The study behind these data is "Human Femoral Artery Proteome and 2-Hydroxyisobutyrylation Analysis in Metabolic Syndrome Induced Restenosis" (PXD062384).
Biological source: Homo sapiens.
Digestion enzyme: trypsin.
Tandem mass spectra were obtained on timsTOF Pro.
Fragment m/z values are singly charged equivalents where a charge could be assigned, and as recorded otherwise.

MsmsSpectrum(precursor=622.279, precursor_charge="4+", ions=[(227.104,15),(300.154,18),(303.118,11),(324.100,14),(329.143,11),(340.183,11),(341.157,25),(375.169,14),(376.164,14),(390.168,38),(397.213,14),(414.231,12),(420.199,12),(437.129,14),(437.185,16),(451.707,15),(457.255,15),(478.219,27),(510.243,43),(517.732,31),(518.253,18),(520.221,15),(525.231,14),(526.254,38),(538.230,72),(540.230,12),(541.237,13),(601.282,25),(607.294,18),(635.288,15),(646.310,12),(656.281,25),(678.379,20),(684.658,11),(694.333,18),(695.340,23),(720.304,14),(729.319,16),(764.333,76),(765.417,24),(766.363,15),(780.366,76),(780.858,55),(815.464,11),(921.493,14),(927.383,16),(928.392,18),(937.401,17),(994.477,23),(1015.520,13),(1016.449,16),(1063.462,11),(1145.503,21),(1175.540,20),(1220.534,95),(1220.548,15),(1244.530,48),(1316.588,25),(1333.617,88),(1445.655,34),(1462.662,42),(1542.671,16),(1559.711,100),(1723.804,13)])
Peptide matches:
1. YC(cam)LTPEYPELGEPAHNHHAHN - 0.99
Elemental formula: C109H152N32O34S; Matched intensity: 62%; Bond coverage: 14 of 20; From protein: Calponin-1 (CNN1, P51911); Taxon: Homo sapiens; Peptide ends: one end was not made by the enzyme
Peak annotations:
mz,ion
1559.711,y14
1220.534,y11
1333.617,y12
780.366,y14^2+
764.333,b6
538.230,b4
1462.662,y13
390.168,int. PEY
526.254,int. PELGE
1445.655,y13-NH3
517.732,y9^2+
478.219,y4
1316.588,y12-NH3
341.157,y3
1145.503,y10-H2O
300.154,int. ELG
607.294,a5
928.392,b7 13C
937.401,y8
437.185,b3
927.383,b7
1542.671,y14-NH3
1016.449,y18-H2O^2+
729.319,y6
520.221,b4-H2O
635.288,b5
227.104,int. PE
324.100,b2
375.169,int. C(cam)LT
420.199,int. PAHN